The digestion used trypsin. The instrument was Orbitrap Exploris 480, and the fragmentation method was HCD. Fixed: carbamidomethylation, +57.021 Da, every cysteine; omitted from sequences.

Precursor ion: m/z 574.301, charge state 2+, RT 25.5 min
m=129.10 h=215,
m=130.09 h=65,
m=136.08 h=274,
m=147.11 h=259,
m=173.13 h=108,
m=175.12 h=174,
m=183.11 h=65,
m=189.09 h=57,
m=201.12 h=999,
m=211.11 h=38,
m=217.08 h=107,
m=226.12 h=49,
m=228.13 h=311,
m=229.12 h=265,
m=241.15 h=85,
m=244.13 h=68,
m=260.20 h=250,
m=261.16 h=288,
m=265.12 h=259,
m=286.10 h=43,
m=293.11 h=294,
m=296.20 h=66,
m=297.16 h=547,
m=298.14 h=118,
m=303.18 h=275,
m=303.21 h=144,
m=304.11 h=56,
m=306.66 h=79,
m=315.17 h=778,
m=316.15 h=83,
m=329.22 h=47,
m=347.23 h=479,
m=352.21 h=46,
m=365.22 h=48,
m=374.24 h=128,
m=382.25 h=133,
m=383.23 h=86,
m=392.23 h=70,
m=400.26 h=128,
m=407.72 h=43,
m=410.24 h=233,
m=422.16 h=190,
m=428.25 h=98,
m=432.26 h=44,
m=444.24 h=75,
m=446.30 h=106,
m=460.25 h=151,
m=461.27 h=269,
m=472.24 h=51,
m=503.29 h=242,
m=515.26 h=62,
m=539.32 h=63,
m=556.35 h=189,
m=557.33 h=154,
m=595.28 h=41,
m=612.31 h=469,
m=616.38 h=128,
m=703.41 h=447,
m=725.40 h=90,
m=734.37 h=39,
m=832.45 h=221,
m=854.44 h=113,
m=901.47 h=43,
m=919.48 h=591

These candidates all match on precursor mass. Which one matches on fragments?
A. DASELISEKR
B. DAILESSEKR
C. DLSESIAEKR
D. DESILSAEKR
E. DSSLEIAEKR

Answer: C

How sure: almost certain
Ion assignments: y1+ = 175.12, a2+ = 201.12, b2-H2O+ = 211.11, b2+ = 229.12, SES-H2O internal = 286.10, b3-H2O+ = 298.14, y2+ = 303.21, SES internal = 304.11, b3+ = 316.15, y6++ = 352.21, y7-H2O++ = 407.72, y3+ = 432.26, y8++ = 460.25, y4+ = 503.29, y5+ = 616.38, y6+ = 703.41, y7+ = 832.45, y8-H2O+ = 901.47, y8+ = 919.48